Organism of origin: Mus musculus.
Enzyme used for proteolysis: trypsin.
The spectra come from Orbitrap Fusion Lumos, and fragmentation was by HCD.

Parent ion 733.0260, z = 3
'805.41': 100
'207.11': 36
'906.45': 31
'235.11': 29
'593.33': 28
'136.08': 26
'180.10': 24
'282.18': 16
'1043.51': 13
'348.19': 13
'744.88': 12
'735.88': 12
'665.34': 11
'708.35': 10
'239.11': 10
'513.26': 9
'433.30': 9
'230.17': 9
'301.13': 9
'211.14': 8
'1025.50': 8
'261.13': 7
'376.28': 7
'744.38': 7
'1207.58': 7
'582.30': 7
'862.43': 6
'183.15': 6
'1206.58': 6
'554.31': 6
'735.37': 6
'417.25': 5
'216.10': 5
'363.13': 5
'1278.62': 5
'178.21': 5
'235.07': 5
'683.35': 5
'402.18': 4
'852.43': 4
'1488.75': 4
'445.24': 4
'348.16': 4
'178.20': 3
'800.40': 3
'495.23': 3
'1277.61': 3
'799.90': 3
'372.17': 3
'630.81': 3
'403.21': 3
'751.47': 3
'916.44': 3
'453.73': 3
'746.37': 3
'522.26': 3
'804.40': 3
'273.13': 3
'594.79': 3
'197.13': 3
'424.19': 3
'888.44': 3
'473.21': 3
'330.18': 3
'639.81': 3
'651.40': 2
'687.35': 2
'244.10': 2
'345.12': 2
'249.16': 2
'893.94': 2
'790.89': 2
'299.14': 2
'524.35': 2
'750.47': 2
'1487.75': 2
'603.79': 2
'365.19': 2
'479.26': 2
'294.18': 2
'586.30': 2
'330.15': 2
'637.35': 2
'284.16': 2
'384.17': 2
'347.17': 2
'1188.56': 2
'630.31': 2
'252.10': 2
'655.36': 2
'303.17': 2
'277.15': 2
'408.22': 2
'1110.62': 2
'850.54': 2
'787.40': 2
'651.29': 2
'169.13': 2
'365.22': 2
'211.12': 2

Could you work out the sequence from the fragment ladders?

Precursor m/z 733.0260, charge 3+, neutral mass 2196.056 Da.

y series from the C-terminal end, starting value H2O + H+ (19.018):
y1 376.28: +357.26 = K(+229.16)
y2 433.30: +57.02 = G
y3 593.33: +160.03 = C(+57.02)
y4 708.35: +115.02 = D
y5 805.41: +97.06 = P
y6 906.45: +101.04 = T
y7 1043.51: +137.06 = H
y8 1206.58: +163.07 = Y
y9 1277.61: +71.03 = A
y11 1487.75: +210.14 = a gap that may be L/I + P (this step gives no order)
Gap from the last y ion to MH+: 709.31 = a gap, left open

b ions in order from the N-terminus, measured from a proton (1.007):
b2 235.11: +234.10 = a gap that may be A + Y, or F + S, or H + P (this step gives no order)
b3 348.19: +113.08 = L/I
b4 495.23: +147.04 = M(+15.99)

Across the two ladders, b 495.23 to the complement of y 1487.75: 215.09 = a gap that may be N + T, or Q + S (this step gives no order)

Partial sequence: {234.10}LM[+15.9949]{215.09}{210.14}AYHTPDC[+57.0215]GK[+229.1629]. Any L could be I.

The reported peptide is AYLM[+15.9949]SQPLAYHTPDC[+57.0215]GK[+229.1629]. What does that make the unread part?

234.10 = AY (calculated 234.100)
215.09 = SQ (calculated 215.091)
210.14 = PL (calculated 210.137)
The whole peptide comes to 2196.055 Da, against 2196.056 measured.

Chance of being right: 0.99
Fragment assignments:
y5: 805.41
a2: 207.11
y6: 906.45
b2: 235.11
y3: 593.33
imm. Y: 136.08
int(PLA): 282.18
y7: 1043.51
b3: 348.19
y4: 708.35
int(HT): 239.11
y7-H2O 2+: 513.26
y2: 433.30
intact tag: 230.17
int(YH): 301.13
int(PL): 211.14
y7-H2O: 1025.50
int(LM[+15.9949]): 261.13
y1: 376.28
y11 2+: 744.38
y8 isotope: 1207.58
int(PLAYH): 582.30
int(PL-CO): 183.15
y8: 1206.58
y11-H2O 2+: 735.37
int(SQ): 216.10
int(M[+15.9949]SQ): 363.13
y9 isotope: 1278.62
int(M[+15.9949]S): 235.07
int(PLAYHT): 683.35
int(YHT): 402.18
int(PLAY): 445.24
int(LM[+15.9949]S): 348.16
y12-NH3 2+ isotope: 800.40
b4: 495.23
y9: 1277.61
y12-NH3 2+: 799.90
int(AYH): 372.17
y5 2+: 403.21
y14-H2O 2+: 916.44
y6 2+: 453.73
y7 2+: 522.26
int(YH-CO): 273.13
y8-H2O 2+: 594.79
int(YLM[+15.9949]): 424.19
y6-H2O: 888.44
int(AYHT): 473.21
b3-H2O: 330.18
int(M[+15.9949]SQ-H2O): 345.12
int(YL-CO): 249.16
y11: 1487.75
y8 2+: 603.79
int(LM[+15.9949]S-H2O): 330.15
int(YHT-H2O): 384.17
y8-H2O: 1188.56
y9-H2O 2+: 630.31
int(YL): 277.15
y5-H2O: 787.40
int(HT-CO): 211.12